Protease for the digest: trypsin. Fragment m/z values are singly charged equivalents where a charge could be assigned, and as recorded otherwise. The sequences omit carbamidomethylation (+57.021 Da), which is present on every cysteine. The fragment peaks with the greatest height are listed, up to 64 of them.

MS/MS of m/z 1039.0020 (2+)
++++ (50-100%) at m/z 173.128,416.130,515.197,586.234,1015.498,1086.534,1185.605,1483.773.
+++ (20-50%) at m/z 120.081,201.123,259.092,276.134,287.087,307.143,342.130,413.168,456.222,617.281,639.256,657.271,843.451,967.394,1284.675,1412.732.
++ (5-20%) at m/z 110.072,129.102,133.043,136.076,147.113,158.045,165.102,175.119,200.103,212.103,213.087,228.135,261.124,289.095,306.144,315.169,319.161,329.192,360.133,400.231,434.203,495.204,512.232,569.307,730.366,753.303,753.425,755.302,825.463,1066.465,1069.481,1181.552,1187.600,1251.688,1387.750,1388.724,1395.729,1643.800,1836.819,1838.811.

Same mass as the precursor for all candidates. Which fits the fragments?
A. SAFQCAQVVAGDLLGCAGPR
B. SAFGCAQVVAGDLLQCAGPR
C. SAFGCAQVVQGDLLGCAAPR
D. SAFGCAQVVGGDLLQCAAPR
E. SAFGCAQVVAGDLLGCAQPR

SAFQCAQVVAGDLLGCAGPR, choice A. Tally of matched b and y ions: 15 for A, 6 for B, 3 for C, 3 for D and 5 for E.

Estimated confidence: confident
Ions assigned:
* 120.081 = F immonium
* 133.043 = C(cam) immonium
* 175.119 = y1
* 200.103 = internal-AQ
* 228.135 = internal-QV
* 276.134 = internal-FQ
* 289.095 = internal-QC
* 306.144 = b3
* 329.192 = y3
* 360.133 = internal-QCA
* 400.231 = y4
* 434.203 = b4
* 617.281 = y6
* 730.366 = y7
* 843.451 = y8
* 1015.498 = y10
* 1086.534 = y11
* 1185.605 = y12
* 1284.675 = y13
* 1412.732 = y14
* 1483.773 = y15
* 1643.800 = y16